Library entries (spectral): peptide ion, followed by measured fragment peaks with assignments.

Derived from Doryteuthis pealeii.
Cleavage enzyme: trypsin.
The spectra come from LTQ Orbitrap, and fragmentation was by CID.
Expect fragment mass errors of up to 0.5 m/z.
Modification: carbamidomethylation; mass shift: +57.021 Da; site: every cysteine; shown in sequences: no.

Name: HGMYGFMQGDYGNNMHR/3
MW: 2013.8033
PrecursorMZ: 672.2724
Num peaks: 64
308.1 4 b(3)-H2O
312.3 5 y(2)
326.2 3 b(3)
336.3 3
364.8 6 y(6)++
412.9 2
437.7 7
443.2 4 y(3)
446.4 40 y(7)++
447.4 3
489.2 4 b(4)
503.9 3
532.4 10 y(9)++
546.2 3 b(5)
557.2 6
587.6 12
596.5 5 y(10)++
654.7 5
660.3 4
661.0 17
661.9 6
663.2 6
664.0 5
666.1 9
666.8 100
693.3 26 b(6)
694.3 8 b(6) isotope
728.4 21 y(6)
729.4 8 y(6) isotope
755.3 2
764.1 9 y(13)++
778.2 3
787.2 4
820.7 8
824.3 14 b(7)
825.4 6 b(7) isotope
836.7 3
845.4 12 y(14)++
846.1 16
852.4 5 b(15)++
853.2 3
891.3 14 y(7)
892.4 6 y(7) isotope
902.5 6
907.2 4
911.2 34 y(15)++
912.0 8
912.7 4
920.9 11 b(16)++
921.6 14
930.7 5
931.6 4
939.7 46 y(16)++
940.5 12
952.3 7 b(8)
953.4 4 b(8) isotope
1006.4 5 y(8)
1063.5 16 y(9)
1064.5 9 y(9) isotope
1124.4 26 b(10)
1125.4 12 b(10) isotope
1126.5 4
1191.5 3 y(10)
1287.4 2 b(11)
Reliability: secure

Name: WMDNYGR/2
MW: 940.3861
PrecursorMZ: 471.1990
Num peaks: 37
149.0 2
159.1 1
199.2 1
227.1 3
232.1 2 y(2)
242.1 1
290.1 9 a(2)
301.1 1
318.1 6 b(2)
376.2 3
395.2 5 y(3)
416.1 2
424.8 3
433.1 1
447.1 1
448.7 2
453.6 4
454.3 7
462.2 12 parent-H2O++
462.9 100
464.3 2
465.2 2
487.2 2
494.3 1
509.3 2
546.1 2
565.4 3
601.3 3
602.4 1
624.3 35 y(5)
625.3 5 y(5) isotope
712.5 3
713.6 2
714.5 10
715.5 4
755.3 5 y(6)
810.5 2
Reliability: secure